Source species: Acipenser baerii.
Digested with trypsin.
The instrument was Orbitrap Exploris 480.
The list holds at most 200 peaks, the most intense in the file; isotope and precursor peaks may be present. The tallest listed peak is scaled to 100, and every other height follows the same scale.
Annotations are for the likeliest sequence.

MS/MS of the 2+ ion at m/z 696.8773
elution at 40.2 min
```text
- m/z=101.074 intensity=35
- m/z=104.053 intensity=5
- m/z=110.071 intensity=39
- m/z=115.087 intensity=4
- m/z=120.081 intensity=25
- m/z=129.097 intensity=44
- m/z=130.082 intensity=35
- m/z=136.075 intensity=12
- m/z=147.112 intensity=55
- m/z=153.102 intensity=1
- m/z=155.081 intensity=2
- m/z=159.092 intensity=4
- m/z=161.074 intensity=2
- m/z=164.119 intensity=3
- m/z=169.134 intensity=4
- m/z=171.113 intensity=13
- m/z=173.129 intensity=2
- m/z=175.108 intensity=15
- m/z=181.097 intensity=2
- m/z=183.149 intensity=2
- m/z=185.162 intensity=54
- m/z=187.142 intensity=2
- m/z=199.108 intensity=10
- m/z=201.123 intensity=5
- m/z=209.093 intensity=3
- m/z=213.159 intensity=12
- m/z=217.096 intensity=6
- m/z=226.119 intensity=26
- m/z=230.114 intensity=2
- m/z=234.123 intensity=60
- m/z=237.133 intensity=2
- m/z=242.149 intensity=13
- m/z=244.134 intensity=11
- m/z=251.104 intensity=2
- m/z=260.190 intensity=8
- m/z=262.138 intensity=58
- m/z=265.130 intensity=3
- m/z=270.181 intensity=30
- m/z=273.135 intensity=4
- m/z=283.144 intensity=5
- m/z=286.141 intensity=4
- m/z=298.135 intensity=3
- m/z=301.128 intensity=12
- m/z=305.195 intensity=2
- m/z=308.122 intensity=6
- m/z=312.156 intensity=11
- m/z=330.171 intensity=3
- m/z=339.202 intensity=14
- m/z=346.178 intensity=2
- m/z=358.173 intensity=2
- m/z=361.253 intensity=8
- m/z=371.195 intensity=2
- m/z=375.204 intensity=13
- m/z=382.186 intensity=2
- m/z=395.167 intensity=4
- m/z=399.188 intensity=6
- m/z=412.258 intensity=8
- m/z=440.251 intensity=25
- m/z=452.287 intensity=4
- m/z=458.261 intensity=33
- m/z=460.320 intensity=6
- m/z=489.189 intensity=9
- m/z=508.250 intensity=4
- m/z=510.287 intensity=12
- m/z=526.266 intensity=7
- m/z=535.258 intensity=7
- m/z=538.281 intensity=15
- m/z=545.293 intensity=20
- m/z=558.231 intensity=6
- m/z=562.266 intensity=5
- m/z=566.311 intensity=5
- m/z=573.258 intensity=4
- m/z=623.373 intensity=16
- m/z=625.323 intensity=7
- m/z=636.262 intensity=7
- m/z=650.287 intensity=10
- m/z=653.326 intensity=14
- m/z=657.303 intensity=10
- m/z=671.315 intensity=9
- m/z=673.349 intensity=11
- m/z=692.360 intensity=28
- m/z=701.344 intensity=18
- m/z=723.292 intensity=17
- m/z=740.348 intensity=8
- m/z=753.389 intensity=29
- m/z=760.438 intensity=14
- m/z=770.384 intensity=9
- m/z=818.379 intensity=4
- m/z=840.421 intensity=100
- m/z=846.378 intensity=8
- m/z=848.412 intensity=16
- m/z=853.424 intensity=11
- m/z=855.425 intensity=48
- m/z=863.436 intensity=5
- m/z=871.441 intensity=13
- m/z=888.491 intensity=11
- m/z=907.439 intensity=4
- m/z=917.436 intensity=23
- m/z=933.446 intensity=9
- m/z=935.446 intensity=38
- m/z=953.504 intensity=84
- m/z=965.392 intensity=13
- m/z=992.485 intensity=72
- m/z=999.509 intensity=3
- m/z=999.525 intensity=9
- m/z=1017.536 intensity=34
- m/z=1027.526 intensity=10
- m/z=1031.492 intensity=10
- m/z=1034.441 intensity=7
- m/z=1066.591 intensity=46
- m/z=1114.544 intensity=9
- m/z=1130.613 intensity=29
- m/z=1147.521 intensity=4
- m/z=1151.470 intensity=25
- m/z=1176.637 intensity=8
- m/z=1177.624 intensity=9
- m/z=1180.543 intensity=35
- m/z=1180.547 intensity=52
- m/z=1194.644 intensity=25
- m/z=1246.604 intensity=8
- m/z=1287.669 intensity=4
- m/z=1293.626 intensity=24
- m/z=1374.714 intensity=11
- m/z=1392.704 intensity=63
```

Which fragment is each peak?
y4 526.27
y7 753.39
y8 840.42
y9 953.50
y10 1066.59
y11 1194.64
b2 199.11
b4 440.25
y4-H2O 508.25
y11-H2O 1176.64
y11-NH3 1177.62
b2-H2O 181.10
a2 171.11
a4 412.26
Y immonium 136.08

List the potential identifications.
TPQLISGAVTYSR, 99%

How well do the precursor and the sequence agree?
Theoretical m/z 696.8777; mass error -0.6 ppm.

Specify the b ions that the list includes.
b2 and b4.

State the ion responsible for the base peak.
m/z 840.421 is y8: the last 8 residues (SGAVTYSR), charge 1+.

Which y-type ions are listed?
y4, y7, y8, y9, y10 and y11.